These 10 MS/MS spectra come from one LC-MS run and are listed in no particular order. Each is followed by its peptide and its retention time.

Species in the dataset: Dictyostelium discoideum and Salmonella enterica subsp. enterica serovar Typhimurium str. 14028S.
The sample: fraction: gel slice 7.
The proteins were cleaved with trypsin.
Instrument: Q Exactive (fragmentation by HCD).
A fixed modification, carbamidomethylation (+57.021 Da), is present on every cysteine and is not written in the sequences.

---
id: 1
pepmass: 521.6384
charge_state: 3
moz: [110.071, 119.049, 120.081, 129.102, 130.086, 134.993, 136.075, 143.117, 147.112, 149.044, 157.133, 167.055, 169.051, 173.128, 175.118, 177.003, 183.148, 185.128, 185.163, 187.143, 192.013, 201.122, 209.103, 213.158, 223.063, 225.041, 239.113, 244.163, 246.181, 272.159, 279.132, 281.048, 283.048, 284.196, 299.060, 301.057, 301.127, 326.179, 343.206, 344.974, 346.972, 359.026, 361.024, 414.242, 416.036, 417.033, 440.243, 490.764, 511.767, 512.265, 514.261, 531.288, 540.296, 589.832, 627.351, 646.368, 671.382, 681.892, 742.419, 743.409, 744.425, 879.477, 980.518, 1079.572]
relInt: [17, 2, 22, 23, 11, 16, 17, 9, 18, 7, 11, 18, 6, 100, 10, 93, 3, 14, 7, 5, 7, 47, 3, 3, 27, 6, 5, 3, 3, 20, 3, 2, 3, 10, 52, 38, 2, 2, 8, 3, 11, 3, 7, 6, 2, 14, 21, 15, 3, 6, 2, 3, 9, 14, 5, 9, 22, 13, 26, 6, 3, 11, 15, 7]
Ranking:
  SLALVVTHAGSLAPAR | 0.99
Fragment ions:
m/z 110.071: immonium H
m/z 157.133: int(LA-CO)
m/z 173.128: a2
m/z 175.118: y1
m/z 185.128: int(LA)
m/z 185.163: int(LV-CO)
m/z 201.122: b2
m/z 209.103: int(HA)
m/z 213.158: int(LV)
m/z 239.113: int(TH)
m/z 244.163: a3
m/z 272.159: b3
m/z 284.196: int(ALV)
m/z 326.179: y3-NH3
m/z 343.206: y3
m/z 414.242: y4
m/z 440.243: y9 2+
m/z 490.764: y10 2+
m/z 531.288: y11-H2O 2+
m/z 540.296: y11 2+
m/z 589.832: y12 2+
m/z 646.368: y13 2+
m/z 671.382: y7
m/z 681.892: y14 2+
m/z 742.419: y8
m/z 879.477: y9
m/z 980.518: y10
m/z 1079.572: y11
RT (min): 13.1

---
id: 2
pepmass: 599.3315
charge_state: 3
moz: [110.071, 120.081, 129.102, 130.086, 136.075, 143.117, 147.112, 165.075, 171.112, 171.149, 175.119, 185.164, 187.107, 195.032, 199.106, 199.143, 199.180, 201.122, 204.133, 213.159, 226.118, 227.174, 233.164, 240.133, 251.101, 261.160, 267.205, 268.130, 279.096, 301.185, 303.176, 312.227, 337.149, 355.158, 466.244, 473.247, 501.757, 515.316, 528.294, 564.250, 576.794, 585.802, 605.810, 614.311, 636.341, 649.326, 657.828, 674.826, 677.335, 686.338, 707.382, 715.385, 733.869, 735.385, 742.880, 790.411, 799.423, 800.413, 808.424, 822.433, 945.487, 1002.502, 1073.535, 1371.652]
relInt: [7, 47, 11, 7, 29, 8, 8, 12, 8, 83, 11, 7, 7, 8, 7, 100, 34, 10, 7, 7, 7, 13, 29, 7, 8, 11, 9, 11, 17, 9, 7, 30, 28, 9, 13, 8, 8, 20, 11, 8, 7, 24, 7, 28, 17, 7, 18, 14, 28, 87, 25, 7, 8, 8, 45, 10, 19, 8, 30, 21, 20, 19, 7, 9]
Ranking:
  VVIIGSGPAGHTAGIYAGR | 0.99
Fragment ions:
m/z 110.071: immonium H
m/z 136.075: immonium Y
m/z 143.117: int(IG-CO)
m/z 171.112: int(IG)
m/z 171.149: a2
m/z 175.119: y1
m/z 185.164: int(VI-CO)
m/z 199.143: b2
m/z 199.180: int(II-CO)
m/z 213.159: int(VI)
m/z 226.118: int(GPA)
m/z 227.174: int(II)
m/z 303.176: y3
m/z 312.227: b3
m/z 466.244: y4
m/z 473.247: y9 2+
m/z 501.757: y10 2+
m/z 576.794: y12-H2O 2+
m/z 585.802: y12 2+
m/z 614.311: y13 2+
m/z 636.341: y6
m/z 657.828: y14 2+
m/z 677.335: y15-H2O 2+
m/z 686.338: y15 2+
m/z 707.382: y7
m/z 733.869: y16-H2O 2+
m/z 742.880: y16 2+
m/z 790.411: y8-H2O
m/z 799.423: y17 2+
m/z 808.424: y8
m/z 945.487: y9
m/z 1002.502: y10
m/z 1073.535: y11
RT (min): 11.7

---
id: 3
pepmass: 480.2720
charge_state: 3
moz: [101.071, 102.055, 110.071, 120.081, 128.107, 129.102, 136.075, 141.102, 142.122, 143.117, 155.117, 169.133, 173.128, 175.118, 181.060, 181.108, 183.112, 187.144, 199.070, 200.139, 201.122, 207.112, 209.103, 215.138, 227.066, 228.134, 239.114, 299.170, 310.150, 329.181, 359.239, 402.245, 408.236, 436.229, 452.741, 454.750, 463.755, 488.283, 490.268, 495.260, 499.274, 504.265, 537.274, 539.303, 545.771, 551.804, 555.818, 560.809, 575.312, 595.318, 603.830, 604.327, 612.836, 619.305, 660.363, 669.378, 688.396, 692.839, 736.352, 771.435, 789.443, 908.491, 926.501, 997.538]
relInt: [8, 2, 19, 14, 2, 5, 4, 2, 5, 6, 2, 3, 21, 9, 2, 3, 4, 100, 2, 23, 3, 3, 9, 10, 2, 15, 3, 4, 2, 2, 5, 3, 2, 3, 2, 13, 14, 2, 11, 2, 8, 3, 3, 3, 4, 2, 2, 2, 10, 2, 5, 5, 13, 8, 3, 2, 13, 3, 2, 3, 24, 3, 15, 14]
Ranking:
  TINIAHTLSEAIR | 0.99
Fragment ions:
m/z 102.055: immonium E
m/z 110.071: immonium H
m/z 173.128: int(LS-CO)
m/z 175.118: y1
m/z 181.108: int(AH-CO)
m/z 183.112: int(LS-H2O)
m/z 187.144: a2
m/z 200.139: int(IN-CO)
m/z 201.122: int(LS)
m/z 209.103: int(AH)
m/z 215.138: b2
m/z 228.134: int(IN)
m/z 239.114: int(HT)
m/z 299.170: int(NIA)
m/z 310.150: int(AHT)
m/z 329.181: b3
m/z 359.239: y3
m/z 436.229: int(NIAH)
m/z 454.750: y8-H2O 2+
m/z 463.755: y8 2+
m/z 488.283: y4
m/z 490.268: y9-H2O 2+
m/z 499.274: y9 2+
m/z 555.818: y10 2+
m/z 575.312: y5
m/z 603.830: y11-H2O 2+
m/z 604.327: y11-NH3 2+
m/z 612.836: y11 2+
m/z 669.378: y12 2+
m/z 688.396: y6
m/z 771.435: y7-H2O
m/z 789.443: y7
m/z 908.491: y8-H2O
m/z 926.501: y8
m/z 997.538: y9
RT (min): 14.7

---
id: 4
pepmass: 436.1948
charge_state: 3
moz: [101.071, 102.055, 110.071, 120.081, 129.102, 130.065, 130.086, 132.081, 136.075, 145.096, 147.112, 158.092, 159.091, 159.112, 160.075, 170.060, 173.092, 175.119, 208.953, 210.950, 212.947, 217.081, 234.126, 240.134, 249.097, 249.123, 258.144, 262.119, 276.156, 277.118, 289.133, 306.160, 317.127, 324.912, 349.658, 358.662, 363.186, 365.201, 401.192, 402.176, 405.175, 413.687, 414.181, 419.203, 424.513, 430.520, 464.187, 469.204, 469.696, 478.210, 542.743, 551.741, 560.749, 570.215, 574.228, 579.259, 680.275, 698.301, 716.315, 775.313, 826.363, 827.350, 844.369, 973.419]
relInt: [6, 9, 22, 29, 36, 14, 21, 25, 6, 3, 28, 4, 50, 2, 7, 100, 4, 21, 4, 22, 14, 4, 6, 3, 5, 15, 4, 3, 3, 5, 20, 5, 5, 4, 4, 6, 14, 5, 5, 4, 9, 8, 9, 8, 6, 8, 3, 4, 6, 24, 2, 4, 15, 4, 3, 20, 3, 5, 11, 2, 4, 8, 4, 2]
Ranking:
  WFEQHTDSEK | 0.99
Fragment ions:
m/z 101.071: immonium Q
m/z 102.055: immonium E
m/z 110.071: immonium H
m/z 120.081: immonium F
m/z 129.102: y1-H2O
m/z 130.086: y1-NH3
m/z 147.112: y1
m/z 159.091: immonium W
m/z 173.092: y3-H2O 2+
m/z 217.081: int(TD)
m/z 249.123: int(FE-CO)
m/z 258.144: y2-H2O
m/z 276.156: y2
m/z 277.118: int(FE)
m/z 306.160: a2
m/z 349.658: y6-H2O 2+
m/z 358.662: y6 2+
m/z 363.186: y3
m/z 405.175: int(FEQ)
m/z 413.687: y7-H2O 2+
m/z 414.181: y7-NH3 2+
m/z 430.520: p-NH3 3+
m/z 464.187: b7-NH3 2+
m/z 478.210: y4
m/z 551.741: y9-H2O 2+
m/z 560.749: y9 2+
m/z 574.228: b4-NH3
m/z 579.259: y5
m/z 698.301: y6-H2O
m/z 716.315: y6
m/z 826.363: y7-H2O
m/z 827.350: y7-NH3
m/z 844.369: y7
m/z 973.419: y8
RT (min): 7.1

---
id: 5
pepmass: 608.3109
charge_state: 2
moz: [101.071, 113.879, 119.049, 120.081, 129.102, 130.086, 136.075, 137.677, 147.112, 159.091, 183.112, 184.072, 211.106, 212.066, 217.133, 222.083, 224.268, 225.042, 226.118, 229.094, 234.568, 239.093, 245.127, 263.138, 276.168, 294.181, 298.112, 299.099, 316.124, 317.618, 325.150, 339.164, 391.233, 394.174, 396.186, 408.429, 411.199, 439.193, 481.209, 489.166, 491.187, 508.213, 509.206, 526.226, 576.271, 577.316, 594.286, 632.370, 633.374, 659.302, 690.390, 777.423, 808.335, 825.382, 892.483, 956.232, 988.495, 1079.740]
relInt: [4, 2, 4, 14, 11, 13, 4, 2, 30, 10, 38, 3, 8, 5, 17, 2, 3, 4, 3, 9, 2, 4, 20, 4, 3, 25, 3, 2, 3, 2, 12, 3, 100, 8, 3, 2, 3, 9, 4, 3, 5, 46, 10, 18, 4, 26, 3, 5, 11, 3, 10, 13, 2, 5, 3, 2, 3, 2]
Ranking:
  (-17.03)-QVNNSLWPFK | 0.99
Fragment ions:
m/z 101.071: immonium Q
m/z 120.081: immonium F
m/z 129.102: y1-H2O
m/z 130.086: y1-NH3
m/z 147.112: y1
m/z 159.091: immonium W
m/z 183.112: a2
m/z 211.106: b2
m/z 217.133: int(PF-CO)
m/z 229.094: int(NN)
m/z 245.127: int(PF)
m/z 276.168: y2-H2O
m/z 294.181: y2
m/z 298.112: int(NNS-H2O)
m/z 316.124: int(NNS)
m/z 325.150: b3
m/z 391.233: y3
m/z 411.199: a4
m/z 439.193: b4
m/z 508.213: b5-H2O
m/z 509.206: b5-NH3
m/z 526.226: b5
m/z 577.316: y4
m/z 690.390: y5
m/z 777.423: y6
m/z 825.382: b7
m/z 988.495: y8-NH3
RT (min): 21.3

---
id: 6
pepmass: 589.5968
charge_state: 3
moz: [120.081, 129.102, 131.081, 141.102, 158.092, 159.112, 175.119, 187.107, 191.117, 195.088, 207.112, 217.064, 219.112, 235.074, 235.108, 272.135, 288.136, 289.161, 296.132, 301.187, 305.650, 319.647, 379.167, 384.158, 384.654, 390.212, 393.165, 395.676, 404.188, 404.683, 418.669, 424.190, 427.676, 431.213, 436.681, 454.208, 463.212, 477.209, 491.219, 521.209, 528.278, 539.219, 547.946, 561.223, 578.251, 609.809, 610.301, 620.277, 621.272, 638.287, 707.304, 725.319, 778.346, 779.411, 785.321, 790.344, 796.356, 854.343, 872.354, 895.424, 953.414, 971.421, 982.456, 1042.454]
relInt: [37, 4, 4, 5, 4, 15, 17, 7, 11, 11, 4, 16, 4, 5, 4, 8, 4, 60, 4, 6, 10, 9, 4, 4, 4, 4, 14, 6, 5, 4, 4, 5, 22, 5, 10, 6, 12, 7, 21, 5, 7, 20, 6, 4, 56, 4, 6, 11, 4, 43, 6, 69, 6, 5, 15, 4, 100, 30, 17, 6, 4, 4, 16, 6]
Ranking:
  GHTQDVM(+15.99)SVAFSSDNR | 0.99
Fragment ions:
m/z 120.081: immonium F
m/z 158.092: y1-NH3
m/z 159.112: int(SV-CO)
m/z 175.119: y1
m/z 187.107: int(SV)
m/z 191.117: int(AF-CO)
m/z 195.088: b2
m/z 207.112: int(FS-CO)
m/z 217.064: int(M(+15.99)S-H2O)
m/z 219.112: int(AF)
m/z 235.074: int(M(+15.99)S)
m/z 235.108: int(FS)
m/z 272.135: y2-NH3
m/z 289.161: y2
m/z 296.132: b3
m/z 319.647: b6 2+
m/z 384.158: b7-H2O 2+
m/z 384.654: b7-NH3 2+
m/z 393.165: b7 2+
m/z 404.188: y3
m/z 424.190: b4
m/z 427.676: b8-H2O 2+
m/z 436.681: b8 2+
m/z 477.209: b9-H2O 2+
m/z 491.219: y4
m/z 521.209: b5-H2O
m/z 539.219: b5
m/z 561.223: y5-NH3
m/z 578.251: y5
m/z 620.277: b6-H2O
m/z 638.287: b6
m/z 707.304: y6-H2O
m/z 725.319: y6
m/z 778.346: y7-H2O
m/z 785.321: b7
m/z 796.356: y7
m/z 854.343: b8-H2O
m/z 872.354: b8
m/z 895.424: y8
m/z 953.414: b9-H2O
m/z 971.421: b9
m/z 982.456: y9
m/z 1042.454: b10
RT (min): 9.0

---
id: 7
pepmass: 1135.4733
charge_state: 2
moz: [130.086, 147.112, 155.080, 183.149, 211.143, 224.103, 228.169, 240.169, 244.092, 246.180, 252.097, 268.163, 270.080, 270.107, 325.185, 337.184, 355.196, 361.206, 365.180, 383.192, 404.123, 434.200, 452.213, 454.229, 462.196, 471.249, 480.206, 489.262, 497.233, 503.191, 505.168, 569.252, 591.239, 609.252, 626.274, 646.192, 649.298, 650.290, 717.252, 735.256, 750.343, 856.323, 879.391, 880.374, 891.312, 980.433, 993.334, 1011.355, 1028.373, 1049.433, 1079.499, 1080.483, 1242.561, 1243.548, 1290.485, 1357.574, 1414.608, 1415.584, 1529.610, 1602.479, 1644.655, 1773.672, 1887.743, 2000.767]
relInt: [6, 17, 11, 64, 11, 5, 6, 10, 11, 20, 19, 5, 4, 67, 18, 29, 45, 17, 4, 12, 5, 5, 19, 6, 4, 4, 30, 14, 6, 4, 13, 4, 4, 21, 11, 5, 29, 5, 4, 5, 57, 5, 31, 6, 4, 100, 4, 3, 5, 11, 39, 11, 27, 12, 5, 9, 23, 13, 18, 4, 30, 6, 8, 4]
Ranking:
  DGPINEDDGDYVTETCQDVK | 0.99
Fragment ions:
m/z 130.086: y1-NH3
m/z 147.112: y1
m/z 155.080: int(GP)
m/z 183.149: int(PI-CO)
m/z 211.143: int(PI)
m/z 228.169: y2-H2O
m/z 244.092: int(NE)
m/z 246.180: y2
m/z 252.097: b3-H2O
m/z 268.163: int(GPI)
m/z 270.107: b3
m/z 325.185: int(PIN)
m/z 355.196: a4
m/z 361.206: y3
m/z 365.180: b4-H2O
m/z 383.192: b4
m/z 404.123: int(CQD)
m/z 454.229: int(PINE)
m/z 471.249: y4-H2O
m/z 480.206: b5-NH3
m/z 489.262: y4
m/z 497.233: b5
m/z 503.191: int(CQDV)
m/z 505.168: int(TCQD)
m/z 569.252: int(PINED)
m/z 609.252: b6-NH3
m/z 626.274: b6
m/z 649.298: y5
m/z 750.343: y6
m/z 856.323: b8
m/z 879.391: y7
m/z 980.433: y8
m/z 1011.355: b10-NH3
m/z 1028.373: b10
m/z 1049.433: y18 2+
m/z 1079.499: y9
m/z 1242.561: y10
m/z 1357.574: y11
m/z 1414.608: y12
m/z 1644.655: y14
m/z 1887.743: y16
RT (min): 13.5

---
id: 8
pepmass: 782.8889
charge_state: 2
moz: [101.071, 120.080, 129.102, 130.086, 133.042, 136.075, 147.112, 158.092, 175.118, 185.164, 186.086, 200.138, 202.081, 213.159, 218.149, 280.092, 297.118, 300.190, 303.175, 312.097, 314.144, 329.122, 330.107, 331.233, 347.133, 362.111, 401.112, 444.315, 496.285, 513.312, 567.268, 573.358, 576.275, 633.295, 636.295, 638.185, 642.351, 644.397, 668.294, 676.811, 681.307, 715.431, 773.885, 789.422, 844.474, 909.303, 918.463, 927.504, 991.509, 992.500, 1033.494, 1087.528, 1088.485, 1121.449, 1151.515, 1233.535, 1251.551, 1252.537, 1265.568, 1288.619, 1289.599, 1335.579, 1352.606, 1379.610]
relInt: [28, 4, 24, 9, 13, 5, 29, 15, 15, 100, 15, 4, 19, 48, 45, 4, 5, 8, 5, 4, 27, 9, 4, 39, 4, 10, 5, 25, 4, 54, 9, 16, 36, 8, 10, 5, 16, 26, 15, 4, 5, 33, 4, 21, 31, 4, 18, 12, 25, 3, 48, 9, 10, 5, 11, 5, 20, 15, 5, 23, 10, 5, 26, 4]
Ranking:
  IVSNCM(+15.99)EAAEILAK | 0.99
Fragment ions:
m/z 129.102: y1-H2O
m/z 130.086: y1-NH3
m/z 133.042: immonium C(cam)
m/z 147.112: y1
m/z 185.164: a2
m/z 200.138: y2-H2O
m/z 202.081: int(SN)
m/z 213.159: b2
m/z 218.149: y2
m/z 300.190: b3
m/z 331.233: y3
m/z 362.111: int(SNC)
m/z 444.315: y4
m/z 567.268: y10-H2O 2+
m/z 573.358: y5
m/z 576.275: y10 2+
m/z 633.295: y11 2+
m/z 644.397: y6
m/z 668.294: y12-NH3 2+
m/z 676.811: y12 2+
m/z 715.431: y7
m/z 773.885: p-H2O 2+
m/z 844.474: y8
m/z 927.504: y9-CH4SO
m/z 991.509: y9
m/z 1121.449: b10
m/z 1288.619: y12-CH4SO
m/z 1335.579: y12-NH3
m/z 1352.606: y12
RT (min): 12.4

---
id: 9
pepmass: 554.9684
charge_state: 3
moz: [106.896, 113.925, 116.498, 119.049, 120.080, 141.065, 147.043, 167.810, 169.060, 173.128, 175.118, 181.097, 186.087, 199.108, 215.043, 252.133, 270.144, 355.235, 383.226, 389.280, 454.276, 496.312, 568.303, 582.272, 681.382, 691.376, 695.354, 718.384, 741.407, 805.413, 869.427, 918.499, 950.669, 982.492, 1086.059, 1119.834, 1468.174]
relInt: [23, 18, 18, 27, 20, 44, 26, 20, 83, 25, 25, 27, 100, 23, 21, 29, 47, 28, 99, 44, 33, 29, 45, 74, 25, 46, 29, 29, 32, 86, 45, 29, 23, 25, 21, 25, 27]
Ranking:
  ANPTALILSSIM(+15.99)M(+15.99)LR | 0.99
Fragment ions:
m/z 169.060: b2-NH3
m/z 175.118: y1
m/z 186.087: b2
m/z 252.133: int(PTA-H2O)
m/z 270.144: int(PTA)
m/z 383.226: int(PTAL)
m/z 496.312: int(PTALI)
m/z 568.303: b6
m/z 582.272: y4
m/z 681.382: b7
m/z 695.354: y5
m/z 718.384: y6-CH4SO
m/z 805.413: y7-CH4SO
m/z 869.427: y7
m/z 918.499: y8-CH4SO
m/z 982.492: y8
RT (min): 22.7

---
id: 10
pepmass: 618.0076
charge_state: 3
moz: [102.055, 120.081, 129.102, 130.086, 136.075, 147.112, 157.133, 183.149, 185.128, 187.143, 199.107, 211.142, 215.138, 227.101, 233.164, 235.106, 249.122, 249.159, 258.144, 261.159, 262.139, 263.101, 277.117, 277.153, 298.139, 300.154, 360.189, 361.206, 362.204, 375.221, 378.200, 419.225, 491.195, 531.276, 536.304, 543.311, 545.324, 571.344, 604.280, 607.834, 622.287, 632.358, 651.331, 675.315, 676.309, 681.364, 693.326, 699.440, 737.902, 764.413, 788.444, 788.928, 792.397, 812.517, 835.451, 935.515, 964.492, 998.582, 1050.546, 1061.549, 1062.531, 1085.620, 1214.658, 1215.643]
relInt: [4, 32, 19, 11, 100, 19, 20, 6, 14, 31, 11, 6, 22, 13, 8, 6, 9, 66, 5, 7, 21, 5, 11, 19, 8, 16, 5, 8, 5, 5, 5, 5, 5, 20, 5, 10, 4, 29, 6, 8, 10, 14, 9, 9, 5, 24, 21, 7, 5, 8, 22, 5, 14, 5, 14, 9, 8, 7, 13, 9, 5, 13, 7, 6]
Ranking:
  YLTLFESGELKPIVDK | 0.99
Fragment ions:
m/z 102.055: immonium E
m/z 120.081: immonium F
m/z 129.102: y1-H2O
m/z 130.086: y1-NH3
m/z 136.075: immonium Y
m/z 147.112: y1
m/z 183.149: int(PI-CO)
m/z 187.143: int(LT-CO)
m/z 211.142: int(PI)
m/z 215.138: int(LT)
m/z 233.164: int(LF-CO)
m/z 249.122: int(FE-CO)
m/z 249.159: a2
m/z 261.159: int(LF)
m/z 262.139: y2
m/z 277.117: int(FE)
m/z 277.153: b2
m/z 300.154: int(GEL)
m/z 360.189: b3-H2O
m/z 361.206: y3
m/z 362.204: int(TLF)
m/z 378.200: b3
m/z 543.311: y10 2+
m/z 571.344: y5
m/z 607.834: y11 2+
m/z 681.364: y12 2+
m/z 699.440: y6
m/z 737.902: y13 2+
m/z 788.444: y14 2+
m/z 812.517: y7
m/z 998.582: y9
m/z 1085.620: y10
m/z 1214.658: y11
RT (min): 17.4